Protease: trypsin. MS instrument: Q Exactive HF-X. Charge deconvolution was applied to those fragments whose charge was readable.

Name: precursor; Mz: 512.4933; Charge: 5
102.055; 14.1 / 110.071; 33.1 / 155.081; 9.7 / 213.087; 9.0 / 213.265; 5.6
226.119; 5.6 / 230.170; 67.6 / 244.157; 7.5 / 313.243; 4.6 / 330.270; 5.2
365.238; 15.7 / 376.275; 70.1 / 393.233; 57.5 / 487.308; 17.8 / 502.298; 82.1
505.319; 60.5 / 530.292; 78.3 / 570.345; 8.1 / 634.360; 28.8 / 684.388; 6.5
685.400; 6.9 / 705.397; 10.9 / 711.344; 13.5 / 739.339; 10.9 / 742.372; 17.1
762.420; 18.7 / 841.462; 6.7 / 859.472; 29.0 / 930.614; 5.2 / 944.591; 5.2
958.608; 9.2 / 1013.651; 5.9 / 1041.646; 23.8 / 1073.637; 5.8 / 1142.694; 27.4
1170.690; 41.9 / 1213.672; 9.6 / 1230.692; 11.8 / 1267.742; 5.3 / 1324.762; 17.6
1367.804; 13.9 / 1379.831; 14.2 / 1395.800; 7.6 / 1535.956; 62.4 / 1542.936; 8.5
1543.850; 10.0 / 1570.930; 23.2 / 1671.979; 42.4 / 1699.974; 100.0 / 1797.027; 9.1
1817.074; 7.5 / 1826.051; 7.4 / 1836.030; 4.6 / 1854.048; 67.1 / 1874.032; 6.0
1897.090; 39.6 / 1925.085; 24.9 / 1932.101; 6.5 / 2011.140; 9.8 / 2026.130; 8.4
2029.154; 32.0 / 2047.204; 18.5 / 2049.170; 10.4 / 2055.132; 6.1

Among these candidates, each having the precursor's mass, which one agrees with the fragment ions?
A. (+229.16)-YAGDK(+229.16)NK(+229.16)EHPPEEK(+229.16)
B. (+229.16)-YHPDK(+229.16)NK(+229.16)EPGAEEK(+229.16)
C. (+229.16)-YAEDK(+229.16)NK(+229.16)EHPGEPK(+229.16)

(+229.16)-YHPDK(+229.16)NK(+229.16)EPGAEEK(+229.16), option B. Matched b and y ions per candidate: 5 for A, 18 for B and 3 for C.

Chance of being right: 0.99
Labelled peaks: 376.28 [y1], 505.32 [y2], 634.36 [y3], 705.40 [y4], 762.42 [y5], 859.47 [y6], 1817.07 [y10], 1932.10 [y11], 2029.15 [y12], 393.23 [b1], 530.29 [b2], 742.37 [b4], 1213.67 [b6], 1570.93 [b7], 1699.97 [b8], 1797.03 [b9], 1854.05 [b10], 1925.09 [b11], 487.31 [y2-18], 244.16 [y2-18^2], 841.46 [y6-18], 2011.14 [y12-18], 1836.03 [b10-18], 365.24 [a1], 502.30 [a2], 1542.94 [a7], 1671.98 [a8], 1826.05 [a10], 1897.09 [a11], 155.08 [int(PG)], 213.09 [int(PD)], 226.12 [int(PGA)], 570.35 [int(PDK(+229.16))], 684.39 [int(PDK(+229.16)N)], 944.59 [int(DK(+229.16)NK(+229.16))], 958.61 [int(K(+229.16)NK(+229.16)E)], 1041.65 [int(PDK(+229.16)NK(+229.16))], 1170.69 [int(PDK(+229.16)NK(+229.16)E)], 102.06 [Imm-E], 110.07 [Imm-H], 230.17 [cleaved tag]